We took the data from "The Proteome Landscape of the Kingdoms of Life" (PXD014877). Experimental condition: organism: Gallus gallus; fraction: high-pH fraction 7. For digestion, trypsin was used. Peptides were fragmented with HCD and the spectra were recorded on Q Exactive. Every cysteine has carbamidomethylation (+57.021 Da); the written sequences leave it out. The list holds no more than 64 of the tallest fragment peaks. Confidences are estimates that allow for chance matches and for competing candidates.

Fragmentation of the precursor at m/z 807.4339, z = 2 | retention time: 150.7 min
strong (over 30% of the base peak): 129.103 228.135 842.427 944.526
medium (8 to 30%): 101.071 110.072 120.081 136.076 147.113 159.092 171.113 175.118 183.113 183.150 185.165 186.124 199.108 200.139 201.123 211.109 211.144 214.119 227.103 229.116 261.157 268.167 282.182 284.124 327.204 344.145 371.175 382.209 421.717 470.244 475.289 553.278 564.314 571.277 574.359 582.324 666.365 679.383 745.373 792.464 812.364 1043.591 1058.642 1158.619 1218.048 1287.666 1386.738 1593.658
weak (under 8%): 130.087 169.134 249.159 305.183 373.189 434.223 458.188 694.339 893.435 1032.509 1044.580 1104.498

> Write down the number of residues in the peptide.
14 residues.

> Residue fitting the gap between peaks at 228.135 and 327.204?
A residue mass of 99.068, that of valine (V), matches the observed gap of 99.069.

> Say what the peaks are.
147.11: y1 +K
261.16: y2 +N
475.29: y4 +TL
574.36: y5 +V
944.53: y8 +PCI
1043.59: y9 +V
1158.62: y10 +D
1287.67: y11 +E
1386.74: y12 +V
228.14: b2 +LN
327.20: b3 +V
571.28: b5 +ED
129.10: y1-H2O
130.09: y1-NH3
211.11: b2-NH3
200.14: a2
344.15: int VED
371.18: int PCI
373.19: int CIV
458.19: int NVED
470.24: int VPCI

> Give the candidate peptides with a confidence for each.
1) LNVEDVPCIVTLNK - 99%

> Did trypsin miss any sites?
None present.

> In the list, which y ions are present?
y1, y2, y4, y5, y8, y9, y10, y11 and y12.

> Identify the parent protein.
Ribosomal RNA-processing protein 42 (EXOSC7, A0A8V0Z0X7, Gallus gallus), residues 235 to 248.

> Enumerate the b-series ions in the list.
b2, b3 and b5.